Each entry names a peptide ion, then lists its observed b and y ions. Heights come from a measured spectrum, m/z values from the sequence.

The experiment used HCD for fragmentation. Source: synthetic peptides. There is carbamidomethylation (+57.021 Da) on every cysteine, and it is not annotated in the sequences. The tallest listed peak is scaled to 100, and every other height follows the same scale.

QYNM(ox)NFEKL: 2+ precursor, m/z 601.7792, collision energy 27
132.102 | 23 (y1)
260.197 | 100 (y2)
292.129 | 19 (b2)
389.239 | 30 (y3)
406.172 | 5 (b3)
456.218 | 14 (y7(2+))
536.232 | 8 (b8(2+))
536.308 | 23 (y4)
537.750 | 8 (y8(2+))
650.351 | 37 (y5)
667.250 | 5 (b5)
814.319 | 3 (b6)
911.429 | 70 (y7)
943.361 | 18 (b7)
1074.492 | 17 (y8)

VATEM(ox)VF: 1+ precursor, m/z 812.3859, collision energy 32
171.113 | 32 (b2)
265.155 | 21 (y2)
272.160 | 36 (b3)
401.203 | 40 (b4)
412.190 | 54 (y3)
548.238 | 100 (b5)
647.307 | 21 (b6)

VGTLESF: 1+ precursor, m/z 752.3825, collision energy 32
157.097 | 9 (b2)
166.086 | 33 (y1)
253.118 | 35 (y2)
258.145 | 100 (b3)
371.229 | 16 (b4)
382.161 | 11 (y3)
495.245 | 3 (y4)
500.271 | 12 (b5)
587.304 | 6 (b6)
653.314 | 2 (y6)

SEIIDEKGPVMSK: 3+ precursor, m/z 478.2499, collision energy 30
147.113 | 23 (y1)
217.082 | 100 (b2)
234.145 | 28 (y2)
281.157 | 2 (y5(2+))
330.166 | 14 (b3)
365.185 | 26 (y3)
373.715 | 10 (y7(2+))
438.236 | 20 (y8(2+))
443.250 | 4 (b4)
495.750 | 61 (y9(2+))
552.292 | 84 (y10(2+))
561.307 | 16 (y5)
608.834 | 75 (y11(2+))
618.328 | 59 (y6)
673.355 | 8 (y12(2+))
746.423 | 20 (y7)
875.466 | 18 (y8)
990.492 | 58 (y9)
1103.577 | 9 (y10)

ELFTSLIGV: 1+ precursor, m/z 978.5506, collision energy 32
175.108 | 4 (y2)
243.134 | 100 (b2)
288.192 | 23 (y3)
390.202 | 66 (b3)
401.276 | 6 (y4)
488.308 | 3 (y5)
491.250 | 40 (b4)
578.282 | 57 (b5)
589.356 | 3 (y6)
691.366 | 67 (b6)
804.450 | 13 (b7)
861.472 | 3 (b8)

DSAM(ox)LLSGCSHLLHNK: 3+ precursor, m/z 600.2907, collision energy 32
131.081 | 2 (y2(2+))
147.113 | 8 (y1)
203.066 | 14 (b2)
261.156 | 29 (y2)
274.103 | 23 (b3)
398.215 | 23 (y3)
421.139 | 26 (b4)
424.741 | 3 (y7(2+))
504.756 | 4 (y8(2+))
511.299 | 19 (y4)
533.267 | 29 (y9(2+))
534.223 | 8 (b5)
576.783 | 100 (y10(2+))
624.383 | 8 (y5)
633.325 | 87 (y11(2+))
689.867 | 68 (y12(2+))
761.442 | 8 (y6)
763.384 | 21 (y13(2+))
798.903 | 6 (y14(2+))
848.474 | 10 (y7)
1008.504 | 4 (y8)
1065.526 | 12 (y9)
1152.558 | 28 (y10)
1265.642 | 9 (y11)

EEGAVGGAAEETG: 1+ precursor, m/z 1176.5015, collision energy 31
177.087 | 16 (y2)
259.092 | 49 (b2)
306.130 | 23 (y3)
316.114 | 52 (b3)
387.151 | 100 (b4)
435.172 | 20 (y4)
486.219 | 48 (b5)
543.241 | 21 (b6)
600.262 | 26 (b7)
671.299 | 71 (b8)
691.289 | 67 (y8)
742.337 | 54 (b9)
790.358 | 21 (y9)
871.379 | 33 (b10)
1000.422 | 18 (b11)

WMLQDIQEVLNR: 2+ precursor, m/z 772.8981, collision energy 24
175.119 | 8 (y1)
289.162 | 27 (y2)
318.127 | 79 (b2)
402.246 | 42 (y3)
431.211 | 31 (b3)
501.314 | 21 (y4)
557.796 | 8 (y9(2+))
559.270 | 17 (b4)
614.338 | 50 (y10(2+))
630.357 | 31 (y5)
674.297 | 17 (b5)
679.858 | 10 (y11(2+))
758.416 | 73 (y6)
787.381 | 13 (b6)
871.500 | 33 (y7)
915.439 | 6 (b7)
986.527 | 81 (y8)
1044.482 | 6 (b8)
1114.585 | 75 (y9)
1143.550 | 10 (b9)
1227.669 | 100 (y10)
1256.634 | 6 (b10)
1358.710 | 12 (y11)
1370.677 | 2 (b11)

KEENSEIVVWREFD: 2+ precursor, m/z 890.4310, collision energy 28
387.187 | 17 (b3)
566.257 | 50 (y4)
717.305 | 33 (b6)
750.378 | 33 (b12(2+))
752.336 | 83 (y5)
823.912 | 50 (b13(2+))
830.389 | 33 (b7)
851.405 | 100 (y6)
929.457 | 33 (b8)
950.473 | 100 (y7)
1028.526 | 33 (b9)
1063.557 | 50 (y8)
1192.600 | 33 (y9)
1279.632 | 33 (y10)

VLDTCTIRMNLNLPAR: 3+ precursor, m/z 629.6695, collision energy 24
175.119 | 5 (y1)
213.160 | 29 (b2)
328.187 | 8 (b3)
342.214 | 1 (y6(2+))
343.209 | 4 (y3)
429.234 | 4 (b4)
456.293 | 1 (y4)
480.253 | 2 (b8(2+))
542.806 | 7 (y9(2+))
570.336 | 7 (y5)
599.348 | 4 (y10(2+))
602.794 | 3 (b10(2+))
649.872 | 6 (y11(2+))
659.336 | 3 (b11(2+))
683.420 | 2 (y6)
716.358 | 1 (b12(2+))
729.887 | 12 (y12(2+))
772.900 | 2 (b13(2+))
780.411 | 22 (y13(2+))
837.924 | 100 (y14(2+))
894.466 | 18 (y15(2+))
928.503 | 1 (y8)

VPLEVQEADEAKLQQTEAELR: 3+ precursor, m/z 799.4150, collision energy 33
175.119 | 33 (y1)
197.128 | 54 (b2)
288.203 | 28 (y2)
310.213 | 13 (b3)
417.246 | 8 (y3)
439.255 | 90 (b4)
488.283 | 26 (y4)
538.324 | 21 (b5)
608.338 | 21 (y10(2+))
617.325 | 22 (y5)
643.857 | 24 (y11(2+))
666.382 | 8 (b6)
708.378 | 13 (y12(2+))
711.877 | 3 (b13(2+))
718.373 | 51 (y6)
765.892 | 14 (y13(2+))
795.425 | 9 (b7)
801.410 | 31 (y14(2+))
846.432 | 60 (y7)
865.931 | 40 (y15(2+))
929.961 | 40 (y16(2+))
974.490 | 100 (y8)
979.495 | 57 (y17(2+))
981.489 | 12 (b9)
1044.016 | 52 (y18(2+))
1087.574 | 94 (y9)
1100.558 | 44 (y19(2+))
1110.531 | 4 (b10)
1149.085 | 10 (y20(2+))
1181.568 | 9 (b11)
1215.669 | 29 (y10)
1286.706 | 16 (y11)
1415.749 | 9 (y12)
1530.776 | 4 (y13)
1601.813 | 4 (y14)